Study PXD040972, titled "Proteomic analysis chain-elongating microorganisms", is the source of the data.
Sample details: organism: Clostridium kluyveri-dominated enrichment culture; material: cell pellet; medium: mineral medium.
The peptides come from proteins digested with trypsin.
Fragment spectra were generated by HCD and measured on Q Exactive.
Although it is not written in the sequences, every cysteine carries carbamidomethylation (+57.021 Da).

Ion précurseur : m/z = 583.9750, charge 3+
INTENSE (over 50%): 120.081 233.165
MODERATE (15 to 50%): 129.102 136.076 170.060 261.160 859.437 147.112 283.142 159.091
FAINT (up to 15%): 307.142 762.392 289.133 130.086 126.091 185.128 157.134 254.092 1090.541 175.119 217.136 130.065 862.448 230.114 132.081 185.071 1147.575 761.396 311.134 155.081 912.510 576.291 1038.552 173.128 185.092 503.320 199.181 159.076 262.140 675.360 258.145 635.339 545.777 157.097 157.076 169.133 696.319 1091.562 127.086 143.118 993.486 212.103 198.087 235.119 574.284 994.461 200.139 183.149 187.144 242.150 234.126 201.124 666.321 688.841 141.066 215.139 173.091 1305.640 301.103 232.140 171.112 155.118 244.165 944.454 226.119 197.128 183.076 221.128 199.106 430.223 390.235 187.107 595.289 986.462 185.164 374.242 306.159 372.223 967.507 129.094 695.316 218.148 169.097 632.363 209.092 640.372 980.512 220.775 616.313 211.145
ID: FIIAGTGPMTEELKDK, 99%
Chemical formula: C78H128N18O25S; Theoretical neutral mass: 1748.9019 Da; Explained intensity: 42%; Cleavages seen: 13 of 15; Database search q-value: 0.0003; Neutral mass: 1748.903 Da
Ions assigned: F immonium at 120.08, y1-H2O at 129.10, y1-NH3 at 130.09, y1 at 147.11, y3-NH3^2+ at 187.11, int. AGT-H2O at 212.10, int. AGT at 230.11, a2 at 233.17, int. IAG at 242.15, b2 at 261.16, y2 at 262.14, y3-H2O at 372.22, b3 at 374.24, y3 at 390.24, y4 at 503.32, y9^2+ at 545.78, y10^2+ at 574.28, y5 at 632.36, y13^2+ at 688.84, y6 at 761.40, y7 at 862.45, y8 at 993.49, y9 at 1090.54, y10 at 1147.58, y12 at 1305.64